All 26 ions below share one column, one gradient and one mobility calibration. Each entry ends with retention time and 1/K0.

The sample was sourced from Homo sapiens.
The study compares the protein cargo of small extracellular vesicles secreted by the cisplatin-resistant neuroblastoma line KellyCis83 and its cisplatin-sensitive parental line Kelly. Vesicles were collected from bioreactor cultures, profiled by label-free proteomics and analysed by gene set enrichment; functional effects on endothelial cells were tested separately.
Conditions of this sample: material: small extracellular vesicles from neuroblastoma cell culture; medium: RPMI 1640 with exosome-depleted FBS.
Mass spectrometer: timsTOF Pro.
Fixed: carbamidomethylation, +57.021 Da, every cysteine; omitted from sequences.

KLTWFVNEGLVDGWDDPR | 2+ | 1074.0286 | 46.7 min | 1.206
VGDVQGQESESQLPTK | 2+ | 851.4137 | 17.0 min | 1.058
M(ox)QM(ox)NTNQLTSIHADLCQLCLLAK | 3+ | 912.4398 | 44.5 min | 1.020
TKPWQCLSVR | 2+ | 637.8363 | 21.7 min | 0.941
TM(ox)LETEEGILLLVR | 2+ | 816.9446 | 48.4 min | 1.071
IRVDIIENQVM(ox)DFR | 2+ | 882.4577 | 36.8 min | 1.123
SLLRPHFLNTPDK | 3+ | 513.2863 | 23.5 min | 0.827
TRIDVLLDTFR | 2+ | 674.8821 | 40.2 min | 0.987
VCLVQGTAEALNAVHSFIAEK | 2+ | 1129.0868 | 51.3 min | 1.403
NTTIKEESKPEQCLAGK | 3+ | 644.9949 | 11.6 min | 0.918
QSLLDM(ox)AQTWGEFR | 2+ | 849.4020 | 42.7 min | 1.058
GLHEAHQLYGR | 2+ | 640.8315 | 15.3 min | 0.985
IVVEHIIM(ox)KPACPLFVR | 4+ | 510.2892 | 32.8 min | 0.858
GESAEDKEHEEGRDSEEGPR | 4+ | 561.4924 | 7.6 min | 0.845
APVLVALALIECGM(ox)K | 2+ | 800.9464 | 53.3 min | 1.137
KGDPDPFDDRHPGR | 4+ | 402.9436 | 10.9 min | 0.736
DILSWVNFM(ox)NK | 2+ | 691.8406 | 48.6 min | 0.974
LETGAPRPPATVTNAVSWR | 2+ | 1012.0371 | 30.1 min | 1.188
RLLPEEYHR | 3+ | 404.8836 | 13.0 min | 0.738
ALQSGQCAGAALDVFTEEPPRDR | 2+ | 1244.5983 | 33.9 min | 1.311
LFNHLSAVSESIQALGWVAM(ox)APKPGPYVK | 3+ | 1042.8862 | 49.2 min | 1.241
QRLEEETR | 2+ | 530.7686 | 8.8 min | 0.866
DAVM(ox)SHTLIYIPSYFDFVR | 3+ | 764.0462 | 54.3 min | 1.018
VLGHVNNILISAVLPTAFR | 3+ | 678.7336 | 50.2 min | 1.002
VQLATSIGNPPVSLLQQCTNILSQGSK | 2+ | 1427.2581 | 49.2 min | 1.388
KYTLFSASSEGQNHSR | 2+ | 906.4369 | 14.3 min | 1.101